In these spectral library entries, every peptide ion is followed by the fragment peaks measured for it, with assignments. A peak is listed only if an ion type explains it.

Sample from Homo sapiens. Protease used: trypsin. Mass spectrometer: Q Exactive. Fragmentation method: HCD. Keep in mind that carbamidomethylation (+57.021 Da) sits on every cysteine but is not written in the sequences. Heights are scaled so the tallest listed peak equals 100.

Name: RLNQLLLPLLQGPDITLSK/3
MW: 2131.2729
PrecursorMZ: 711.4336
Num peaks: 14
183.149 44 internal LP-28
211.144 33 internal LP
234.144 21 y2
369.734 24 b6^2+
512.296 21 b4
625.374 29 b5
738.462 64 b6
773.439 23 y7
823.555 45 a7
830.462 36 y8
851.549 100 b7
941.493 25 y9-17
1061.673 21 b9
1174.767 24 b10
Estimated probability: 99%

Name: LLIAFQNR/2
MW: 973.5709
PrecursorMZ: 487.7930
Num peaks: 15
101.071 4 immonium Q
120.081 17 immonium F
157.133 9 internal IA-28
158.092 6 y1-17
175.119 26 y1
185.128 9 internal IA
199.181 100 a2
227.175 56 b2
272.135 6 y2-17
417.219 8 y3
564.288 36 y4
635.326 74 y5
731.389 7 y6-17
748.410 83 y6
861.493 13 y7
Estimated probability: 99%